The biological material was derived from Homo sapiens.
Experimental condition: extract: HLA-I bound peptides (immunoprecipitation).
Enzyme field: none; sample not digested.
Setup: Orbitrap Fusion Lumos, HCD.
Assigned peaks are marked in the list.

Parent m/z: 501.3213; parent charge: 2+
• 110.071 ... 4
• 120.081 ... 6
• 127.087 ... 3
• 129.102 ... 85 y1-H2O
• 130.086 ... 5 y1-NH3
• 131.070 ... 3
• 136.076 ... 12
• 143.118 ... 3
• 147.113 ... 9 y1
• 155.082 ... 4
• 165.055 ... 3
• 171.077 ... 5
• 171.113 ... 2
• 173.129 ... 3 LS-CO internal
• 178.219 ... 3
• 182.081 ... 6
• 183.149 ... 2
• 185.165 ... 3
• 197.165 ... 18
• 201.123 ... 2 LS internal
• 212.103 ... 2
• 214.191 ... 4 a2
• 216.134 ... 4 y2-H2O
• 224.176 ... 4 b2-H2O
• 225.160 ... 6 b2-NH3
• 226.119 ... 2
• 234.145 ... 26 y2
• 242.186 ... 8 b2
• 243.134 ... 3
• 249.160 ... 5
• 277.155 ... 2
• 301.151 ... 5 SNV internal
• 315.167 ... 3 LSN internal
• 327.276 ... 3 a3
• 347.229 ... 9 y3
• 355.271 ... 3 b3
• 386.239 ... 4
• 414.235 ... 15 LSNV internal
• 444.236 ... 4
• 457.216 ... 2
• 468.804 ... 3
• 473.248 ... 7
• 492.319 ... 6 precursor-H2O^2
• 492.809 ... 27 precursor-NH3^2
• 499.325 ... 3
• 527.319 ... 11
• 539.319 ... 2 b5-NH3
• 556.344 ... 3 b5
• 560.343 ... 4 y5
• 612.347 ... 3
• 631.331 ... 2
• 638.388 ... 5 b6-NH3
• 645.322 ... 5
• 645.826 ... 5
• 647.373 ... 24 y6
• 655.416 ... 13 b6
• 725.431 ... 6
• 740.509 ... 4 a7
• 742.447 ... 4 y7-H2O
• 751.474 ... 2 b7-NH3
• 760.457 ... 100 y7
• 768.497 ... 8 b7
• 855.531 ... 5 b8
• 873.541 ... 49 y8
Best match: KILSNVISK
Reliability: 0.99
PTMs: none
Molecular formula: C45H84N12O13
Monoisotopic mass: 1000.6281 Da
Bond coverage: 8 of 8
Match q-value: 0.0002
Protein's organism: Homo sapiens
Observed mass: 1000.628 Da